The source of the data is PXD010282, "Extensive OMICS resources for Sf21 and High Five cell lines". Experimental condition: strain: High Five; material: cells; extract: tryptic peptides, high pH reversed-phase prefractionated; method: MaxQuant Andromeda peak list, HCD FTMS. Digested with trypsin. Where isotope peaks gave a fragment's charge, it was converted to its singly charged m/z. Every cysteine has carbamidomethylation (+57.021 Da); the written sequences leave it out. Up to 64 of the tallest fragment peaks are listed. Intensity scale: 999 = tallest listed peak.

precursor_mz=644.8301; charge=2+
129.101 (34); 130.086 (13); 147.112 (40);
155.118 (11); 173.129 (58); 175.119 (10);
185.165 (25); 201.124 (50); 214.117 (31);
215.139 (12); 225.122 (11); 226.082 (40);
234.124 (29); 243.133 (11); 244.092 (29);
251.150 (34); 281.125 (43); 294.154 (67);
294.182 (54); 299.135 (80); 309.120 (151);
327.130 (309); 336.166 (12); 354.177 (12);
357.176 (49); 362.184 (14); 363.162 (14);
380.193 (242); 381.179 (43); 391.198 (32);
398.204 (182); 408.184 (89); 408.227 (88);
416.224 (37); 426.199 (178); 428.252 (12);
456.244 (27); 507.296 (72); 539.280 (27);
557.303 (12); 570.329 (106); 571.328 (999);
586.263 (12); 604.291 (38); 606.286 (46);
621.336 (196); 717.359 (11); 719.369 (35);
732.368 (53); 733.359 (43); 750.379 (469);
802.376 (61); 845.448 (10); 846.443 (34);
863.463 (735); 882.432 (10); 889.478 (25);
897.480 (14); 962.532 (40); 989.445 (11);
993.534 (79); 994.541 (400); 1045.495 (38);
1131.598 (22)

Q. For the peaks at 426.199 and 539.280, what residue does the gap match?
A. Gap 113.081: leucine or isoleucine (L/I), residue mass 113.084.

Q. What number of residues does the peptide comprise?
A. Number of residues: 11.

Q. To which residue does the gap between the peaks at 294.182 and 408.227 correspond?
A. They sit 114.045 apart, and that matches asparagine (N) (residue mass 114.043).

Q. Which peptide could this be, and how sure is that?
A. [-17.0265]-QNTVIENVNFK, very strong, 99%

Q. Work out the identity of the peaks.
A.
mz,ion
147.112,y1
294.182,y2
408.227,y3
507.296,y4
621.336,y5
750.379,y6
863.463,y7
962.532,y8
226.082,b2
327.130,b3
426.199,b4
539.280,b5
129.101,y1-H2O
130.086,y1-NH3
391.198,y3-NH3
732.368,y6-H2O
733.359,y6-NH3
845.448,y7-H2O
846.443,y7-NH3
309.120,b3-H2O
408.184,b4-H2O
299.135,a3
398.204,a4
173.129,int. TV-CO
201.124,int. TV
214.117,int. NV
215.139,int. IE-CO
225.122,int. IE-H2O
243.133,int. IE
244.092,int. EN
357.176,int. IEN
428.252,int. NTVI
456.244,int. VIEN

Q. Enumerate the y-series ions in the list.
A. y1, y2, y3, y4, y5, y6, y7 and y8.

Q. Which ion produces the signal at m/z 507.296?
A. That peak, m/z 507.296, is y4: the last 4 residues (VNFK), charge 1+.

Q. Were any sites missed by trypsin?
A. No, none.

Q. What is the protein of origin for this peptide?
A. Drebrin-like protein B (LOC118272438, A0A9R0EF77, Spodoptera frugiperda), residues 451 to 461; the same sequence is also encoded elsewhere (other genes: 2).